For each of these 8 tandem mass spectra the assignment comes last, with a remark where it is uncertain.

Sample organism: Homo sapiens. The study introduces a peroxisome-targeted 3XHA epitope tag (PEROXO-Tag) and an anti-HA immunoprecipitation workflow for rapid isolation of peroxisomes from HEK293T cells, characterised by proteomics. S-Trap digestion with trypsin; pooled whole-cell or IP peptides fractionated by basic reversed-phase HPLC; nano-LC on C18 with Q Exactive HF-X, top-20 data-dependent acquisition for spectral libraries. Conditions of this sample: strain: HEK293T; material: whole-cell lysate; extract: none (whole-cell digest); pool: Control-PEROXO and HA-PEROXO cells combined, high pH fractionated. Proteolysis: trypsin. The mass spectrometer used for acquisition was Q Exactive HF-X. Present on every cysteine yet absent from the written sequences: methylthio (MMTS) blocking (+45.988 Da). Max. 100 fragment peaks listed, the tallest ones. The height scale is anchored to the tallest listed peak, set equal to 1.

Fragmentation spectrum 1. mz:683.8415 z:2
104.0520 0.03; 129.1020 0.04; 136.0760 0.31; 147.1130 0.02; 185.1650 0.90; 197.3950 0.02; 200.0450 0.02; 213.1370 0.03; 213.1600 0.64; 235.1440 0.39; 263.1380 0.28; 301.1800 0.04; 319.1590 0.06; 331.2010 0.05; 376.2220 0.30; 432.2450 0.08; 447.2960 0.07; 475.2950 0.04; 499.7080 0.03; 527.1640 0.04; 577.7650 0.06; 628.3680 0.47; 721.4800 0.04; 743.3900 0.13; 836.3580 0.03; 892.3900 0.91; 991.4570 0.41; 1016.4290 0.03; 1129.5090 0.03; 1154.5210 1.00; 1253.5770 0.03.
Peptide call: LVYVCDPVLGDK
Match confidence: high
Modifications: only the fixed ones | Bond coverage: 10 of 11 | Organism: Homo sapiens
Peak labels: 147.1130 = y1 | 319.1590 = y3 | 432.2450 = y4 | 628.3680 = y6 | 743.3900 = y7 | 892.3900 = y8 | 991.4570 = y9 | 1154.5210 = y10 | 577.7650 = y10²⁺ | 1253.5770 = y11 | 213.1600 = b2 | 376.2220 = b3 | 475.2950 = b4 | 836.3580 = b7 | 129.1020 = y1-H2O | 185.1650 = a2 | 447.2960 = a4 | 235.1440 = int(VY-CO) | 263.1380 = int(VY) | 527.1640 = int(YVCD) | 136.0760 = immonium Y

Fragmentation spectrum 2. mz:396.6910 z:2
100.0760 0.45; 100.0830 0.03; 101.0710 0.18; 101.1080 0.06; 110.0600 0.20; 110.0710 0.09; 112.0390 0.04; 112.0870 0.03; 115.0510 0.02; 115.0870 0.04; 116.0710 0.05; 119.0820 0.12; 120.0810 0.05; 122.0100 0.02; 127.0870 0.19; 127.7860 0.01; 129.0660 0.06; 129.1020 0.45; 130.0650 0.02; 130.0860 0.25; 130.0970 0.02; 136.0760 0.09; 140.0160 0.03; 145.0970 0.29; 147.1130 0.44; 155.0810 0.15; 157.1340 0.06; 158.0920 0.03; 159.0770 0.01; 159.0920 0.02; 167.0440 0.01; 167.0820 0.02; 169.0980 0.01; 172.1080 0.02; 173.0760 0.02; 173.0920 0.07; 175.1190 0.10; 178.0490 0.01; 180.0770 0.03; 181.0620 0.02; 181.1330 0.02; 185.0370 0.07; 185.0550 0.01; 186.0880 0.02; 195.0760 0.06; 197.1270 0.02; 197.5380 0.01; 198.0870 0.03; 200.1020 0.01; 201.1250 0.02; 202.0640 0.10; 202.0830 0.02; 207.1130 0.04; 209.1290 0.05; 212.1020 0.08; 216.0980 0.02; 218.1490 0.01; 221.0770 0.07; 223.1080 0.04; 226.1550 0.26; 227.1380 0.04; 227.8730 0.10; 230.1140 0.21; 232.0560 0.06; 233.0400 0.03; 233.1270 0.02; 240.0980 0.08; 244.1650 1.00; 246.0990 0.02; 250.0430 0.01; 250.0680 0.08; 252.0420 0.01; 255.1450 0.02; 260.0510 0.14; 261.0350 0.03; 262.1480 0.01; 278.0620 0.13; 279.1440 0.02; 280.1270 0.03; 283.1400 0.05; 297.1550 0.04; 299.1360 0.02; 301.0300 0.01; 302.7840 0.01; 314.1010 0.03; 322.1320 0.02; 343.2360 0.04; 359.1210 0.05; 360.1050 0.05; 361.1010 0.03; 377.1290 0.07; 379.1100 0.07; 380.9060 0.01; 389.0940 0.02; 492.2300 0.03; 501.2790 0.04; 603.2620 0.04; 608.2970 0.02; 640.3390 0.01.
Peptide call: ATQCVPK
Match confidence: fairly high
Modifications: only the fixed ones | Bond coverage: 5 of 6 | Organism: Homo sapiens
Peak labels: 147.1130 = y1 | 244.1650 = y2 | 343.2360 = y3 | 492.2300 = y4 | 173.0920 = b2 | 129.1020 = y1-H2O | 130.0860 = y1-NH3 | 226.1550 = y2-H2O | 227.1380 = y2-NH3 | 603.2620 = y5-NH3 | 155.0810 = b2-H2O | 283.1400 = b3-H2O | 145.0970 = a2 | 361.1010 = int(TQC-H2O) | 377.1290 = int(QCV) | 379.1100 = int(TQC) | 101.0710 = immonium Q | 101.1080 = immonium K

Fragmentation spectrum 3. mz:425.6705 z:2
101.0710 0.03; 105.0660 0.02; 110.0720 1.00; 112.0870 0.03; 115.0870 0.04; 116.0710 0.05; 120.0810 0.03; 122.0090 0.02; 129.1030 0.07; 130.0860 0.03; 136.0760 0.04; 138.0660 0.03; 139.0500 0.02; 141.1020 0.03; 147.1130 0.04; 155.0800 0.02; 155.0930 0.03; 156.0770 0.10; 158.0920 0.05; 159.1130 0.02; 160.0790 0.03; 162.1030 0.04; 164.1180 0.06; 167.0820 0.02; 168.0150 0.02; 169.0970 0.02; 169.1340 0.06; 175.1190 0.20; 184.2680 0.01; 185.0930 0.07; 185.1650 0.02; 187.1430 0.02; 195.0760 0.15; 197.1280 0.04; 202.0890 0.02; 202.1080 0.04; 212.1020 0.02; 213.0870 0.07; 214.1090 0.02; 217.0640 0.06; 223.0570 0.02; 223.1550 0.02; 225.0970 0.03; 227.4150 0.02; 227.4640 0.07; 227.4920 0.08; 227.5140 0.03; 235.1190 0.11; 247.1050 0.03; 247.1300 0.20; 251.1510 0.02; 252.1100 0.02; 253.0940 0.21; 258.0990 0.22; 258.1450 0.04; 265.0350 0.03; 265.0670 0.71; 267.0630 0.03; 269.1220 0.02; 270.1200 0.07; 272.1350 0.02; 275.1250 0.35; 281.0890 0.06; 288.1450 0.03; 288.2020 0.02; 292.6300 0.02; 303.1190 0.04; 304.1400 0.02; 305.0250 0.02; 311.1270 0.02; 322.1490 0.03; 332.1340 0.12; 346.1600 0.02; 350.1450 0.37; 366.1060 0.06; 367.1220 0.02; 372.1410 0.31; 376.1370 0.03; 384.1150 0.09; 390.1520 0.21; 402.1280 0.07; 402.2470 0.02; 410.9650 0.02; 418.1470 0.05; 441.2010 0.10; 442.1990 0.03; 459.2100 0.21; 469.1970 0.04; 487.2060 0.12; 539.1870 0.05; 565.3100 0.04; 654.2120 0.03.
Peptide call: VPDHHPC
Match confidence: high
Modifications: only the fixed ones | Bond coverage: 6 of 6 | Organism: Homo sapiens
Peak labels: 168.0150 = y1 | 265.0670 = y2 | 402.1280 = y3 | 539.1870 = y4 | 654.2120 = y5 | 376.1370 = y6²⁺ | 197.1280 = b2 | 384.1150 = y3-H2O | 169.1340 = a2 | 350.1450 = int(PDH) | 390.1520 = int(DHH) | 487.2060 = int(PDHH) | 110.0720 = immonium H

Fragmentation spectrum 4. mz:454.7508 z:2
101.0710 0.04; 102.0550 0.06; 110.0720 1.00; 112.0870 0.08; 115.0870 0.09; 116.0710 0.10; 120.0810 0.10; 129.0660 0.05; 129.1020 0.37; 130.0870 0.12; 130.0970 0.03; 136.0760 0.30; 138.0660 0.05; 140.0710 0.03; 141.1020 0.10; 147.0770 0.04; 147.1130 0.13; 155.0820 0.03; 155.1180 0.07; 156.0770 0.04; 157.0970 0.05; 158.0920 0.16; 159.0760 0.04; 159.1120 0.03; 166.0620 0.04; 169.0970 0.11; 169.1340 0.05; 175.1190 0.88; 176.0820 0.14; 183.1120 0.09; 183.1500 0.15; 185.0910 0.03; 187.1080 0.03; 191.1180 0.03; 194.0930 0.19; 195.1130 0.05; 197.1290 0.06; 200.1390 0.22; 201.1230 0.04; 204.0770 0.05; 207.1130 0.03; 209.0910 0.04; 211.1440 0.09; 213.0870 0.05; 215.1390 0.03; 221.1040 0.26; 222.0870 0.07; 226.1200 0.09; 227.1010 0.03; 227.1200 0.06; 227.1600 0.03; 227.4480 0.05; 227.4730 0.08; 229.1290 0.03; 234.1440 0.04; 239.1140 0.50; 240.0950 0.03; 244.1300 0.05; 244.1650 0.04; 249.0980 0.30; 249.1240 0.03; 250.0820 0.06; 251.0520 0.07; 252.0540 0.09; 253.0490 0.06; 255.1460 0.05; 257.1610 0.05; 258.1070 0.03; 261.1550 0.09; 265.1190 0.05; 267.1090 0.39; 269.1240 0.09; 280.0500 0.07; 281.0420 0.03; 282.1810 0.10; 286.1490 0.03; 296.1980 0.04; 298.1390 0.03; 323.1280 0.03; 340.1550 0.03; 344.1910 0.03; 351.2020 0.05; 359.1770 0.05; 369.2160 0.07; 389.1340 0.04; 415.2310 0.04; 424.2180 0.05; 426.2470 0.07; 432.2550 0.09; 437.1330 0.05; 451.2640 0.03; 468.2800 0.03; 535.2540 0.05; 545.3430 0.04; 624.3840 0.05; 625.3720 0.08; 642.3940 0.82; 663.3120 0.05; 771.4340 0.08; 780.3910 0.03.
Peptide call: HEPIASVR
Match confidence: high
Modifications: none | Bond coverage: 5 of 7 | Organism: Homo sapiens
Peak labels: 175.1190 = y1 | 432.2550 = y4 | 545.3430 = y5 | 642.3940 = y6 | 771.4340 = y7 | 267.1090 = b2 | 158.0920 = y1-NH3 | 257.1610 = y2-NH3 | 344.1910 = y3-NH3 | 415.2310 = y4-NH3 | 624.3840 = y6-H2O | 625.3720 = y6-NH3 | 249.0980 = b2-H2O | 239.1140 = a2 | 159.0760 = int(AS) | 159.1120 = int(SV-CO) | 169.0970 = int(SV-H2O) | 183.1500 = int(PI-CO) | 187.1080 = int(SV) | 209.0910 = int(EP-H2O) | 211.1440 = int(PI) | 227.1010 = int(EP) | 282.1810 = int(PIA) | 369.2160 = int(PIAS) | 468.2800 = int(PIASV) | 102.0550 = immonium E | 110.0720 = immonium H | 112.0870 = immonium R-NH3

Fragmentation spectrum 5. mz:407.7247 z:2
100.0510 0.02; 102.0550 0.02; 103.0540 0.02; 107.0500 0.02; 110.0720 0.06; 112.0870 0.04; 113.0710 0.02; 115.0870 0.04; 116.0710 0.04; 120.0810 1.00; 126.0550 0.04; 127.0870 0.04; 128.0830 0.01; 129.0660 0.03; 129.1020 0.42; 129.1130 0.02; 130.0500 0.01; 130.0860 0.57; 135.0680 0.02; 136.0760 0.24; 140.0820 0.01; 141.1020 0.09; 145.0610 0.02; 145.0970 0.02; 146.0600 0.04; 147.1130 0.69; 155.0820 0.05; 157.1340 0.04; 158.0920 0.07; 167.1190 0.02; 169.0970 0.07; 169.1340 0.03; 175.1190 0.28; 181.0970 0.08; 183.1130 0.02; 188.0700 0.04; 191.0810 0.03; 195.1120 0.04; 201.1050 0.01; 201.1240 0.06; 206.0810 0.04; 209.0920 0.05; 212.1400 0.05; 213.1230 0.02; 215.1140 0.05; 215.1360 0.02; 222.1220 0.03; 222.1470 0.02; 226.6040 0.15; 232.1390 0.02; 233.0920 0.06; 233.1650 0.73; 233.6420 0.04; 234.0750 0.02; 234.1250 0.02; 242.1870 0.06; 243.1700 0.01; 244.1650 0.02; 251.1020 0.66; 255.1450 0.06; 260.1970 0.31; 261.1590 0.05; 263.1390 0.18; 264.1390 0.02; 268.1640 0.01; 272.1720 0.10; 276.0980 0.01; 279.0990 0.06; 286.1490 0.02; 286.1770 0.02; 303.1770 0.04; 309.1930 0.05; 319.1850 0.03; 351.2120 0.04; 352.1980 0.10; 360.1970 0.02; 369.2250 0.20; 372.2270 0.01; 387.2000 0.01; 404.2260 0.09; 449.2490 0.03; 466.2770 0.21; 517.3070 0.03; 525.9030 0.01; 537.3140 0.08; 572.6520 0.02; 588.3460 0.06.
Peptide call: EPALTAGR
Match confidence: fairly high
Modifications: none | Bond coverage: 6 of 7 | Organism: Homo sapiens
Peak labels: 175.1190 = y1 | 232.1390 = y2 | 303.1770 = y3 | 404.2260 = y4 | 517.3070 = y5 | 588.3460 = y6 | 158.0920 = y1-NH3 | 215.1140 = y2-NH3 | 286.1490 = y3-NH3 | 387.2000 = y4-NH3 | 209.0920 = b2-H2O | 102.0550 = a1 | 112.0870 = immonium R-NH3 | 129.1130 = immonium R

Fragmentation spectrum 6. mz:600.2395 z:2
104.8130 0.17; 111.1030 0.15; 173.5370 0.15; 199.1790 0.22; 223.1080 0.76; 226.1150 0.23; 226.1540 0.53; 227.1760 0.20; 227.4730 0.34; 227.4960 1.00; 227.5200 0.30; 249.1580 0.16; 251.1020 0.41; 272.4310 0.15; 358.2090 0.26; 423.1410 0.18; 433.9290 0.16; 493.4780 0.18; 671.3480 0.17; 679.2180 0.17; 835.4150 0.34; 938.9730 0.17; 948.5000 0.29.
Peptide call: ILDMCCAPGGK
Match confidence: low
Peak labels: 358.2090 = y4 | 227.1760 = b2 | 199.1790 = a2

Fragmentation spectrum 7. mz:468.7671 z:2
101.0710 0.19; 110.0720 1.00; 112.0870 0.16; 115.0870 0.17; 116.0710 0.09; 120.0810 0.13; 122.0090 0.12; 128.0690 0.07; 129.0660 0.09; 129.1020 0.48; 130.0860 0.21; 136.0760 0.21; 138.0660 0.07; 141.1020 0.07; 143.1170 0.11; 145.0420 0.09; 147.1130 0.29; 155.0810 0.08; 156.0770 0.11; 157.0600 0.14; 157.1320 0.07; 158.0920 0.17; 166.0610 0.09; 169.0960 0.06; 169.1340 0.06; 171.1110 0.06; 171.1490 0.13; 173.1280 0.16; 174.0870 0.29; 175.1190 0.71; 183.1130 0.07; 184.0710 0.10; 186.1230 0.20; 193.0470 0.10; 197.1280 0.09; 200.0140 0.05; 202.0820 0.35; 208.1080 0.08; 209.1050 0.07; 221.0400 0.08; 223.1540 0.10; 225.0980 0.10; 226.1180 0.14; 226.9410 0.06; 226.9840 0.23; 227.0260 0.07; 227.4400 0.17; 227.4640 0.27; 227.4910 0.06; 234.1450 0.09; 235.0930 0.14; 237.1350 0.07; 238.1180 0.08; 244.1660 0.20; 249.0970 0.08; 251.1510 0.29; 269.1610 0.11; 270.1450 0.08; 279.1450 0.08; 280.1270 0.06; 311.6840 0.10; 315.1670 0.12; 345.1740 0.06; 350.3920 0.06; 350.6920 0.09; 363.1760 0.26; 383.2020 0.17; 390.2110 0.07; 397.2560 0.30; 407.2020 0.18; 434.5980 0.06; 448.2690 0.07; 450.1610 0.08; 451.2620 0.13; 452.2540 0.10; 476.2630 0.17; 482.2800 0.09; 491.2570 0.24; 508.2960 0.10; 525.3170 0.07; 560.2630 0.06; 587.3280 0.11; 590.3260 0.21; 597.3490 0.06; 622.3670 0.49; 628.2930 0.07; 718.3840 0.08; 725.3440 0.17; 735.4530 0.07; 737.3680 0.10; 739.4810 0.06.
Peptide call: NSLPQHLK
Match confidence: high
Modifications: none | Bond coverage: 5 of 7 | Organism: Homo sapiens
Peak labels: 147.1130 = y1 | 397.2560 = y3 | 525.3170 = y4 | 622.3670 = y5 | 311.6840 = y5²⁺ | 735.4530 = y6 | 202.0820 = b2 | 315.1670 = b3 | 129.1020 = y1-H2O | 130.0860 = y1-NH3 | 184.0710 = b2-H2O | 174.0870 = a2 | 363.1760 = int(PQH) | 476.2630 = int(LPQH) | 101.0710 = immonium Q | 110.0720 = immonium H

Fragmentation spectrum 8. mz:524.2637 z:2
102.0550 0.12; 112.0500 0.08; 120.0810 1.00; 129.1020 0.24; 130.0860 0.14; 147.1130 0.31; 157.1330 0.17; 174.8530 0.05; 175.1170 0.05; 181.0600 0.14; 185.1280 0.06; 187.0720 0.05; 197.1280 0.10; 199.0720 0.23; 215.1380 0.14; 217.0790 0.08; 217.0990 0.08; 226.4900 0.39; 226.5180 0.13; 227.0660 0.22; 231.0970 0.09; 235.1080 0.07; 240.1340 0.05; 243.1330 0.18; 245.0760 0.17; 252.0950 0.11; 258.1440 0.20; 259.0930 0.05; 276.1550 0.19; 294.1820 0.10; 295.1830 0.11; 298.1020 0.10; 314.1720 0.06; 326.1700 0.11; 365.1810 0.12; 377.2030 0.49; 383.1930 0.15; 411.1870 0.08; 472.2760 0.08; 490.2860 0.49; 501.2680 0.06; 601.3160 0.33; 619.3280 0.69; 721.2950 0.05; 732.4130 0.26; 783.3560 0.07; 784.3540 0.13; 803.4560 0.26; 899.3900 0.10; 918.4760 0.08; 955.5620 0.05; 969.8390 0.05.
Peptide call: EDALELTEK
Match confidence: high
Modifications: none | Bond coverage: 8 of 8 | Organism: Homo sapiens
Peak labels: 147.1130 = y1 | 276.1550 = y2 | 377.2030 = y3 | 490.2860 = y4 | 619.3280 = y5 | 732.4130 = y6 | 803.4560 = y7 | 918.4760 = y8 | 245.0760 = b2 | 129.1020 = y1-H2O | 130.0860 = y1-NH3 | 258.1440 = y2-H2O | 472.2760 = y4-H2O | 601.3160 = y5-H2O | 227.0660 = b2-H2O | 298.1020 = b3-H2O | 411.1870 = b4-H2O | 102.0550 = a1 | 217.0790 = a2 | 157.1330 = int(AL-CO) | 185.1280 = int(AL) | 187.0720 = int(DA) | 197.1280 = int(LT-H2O) | 215.1380 = int(LT) | 231.0970 = int(TE) | 243.1330 = int(LE) | 314.1720 = int(ALE)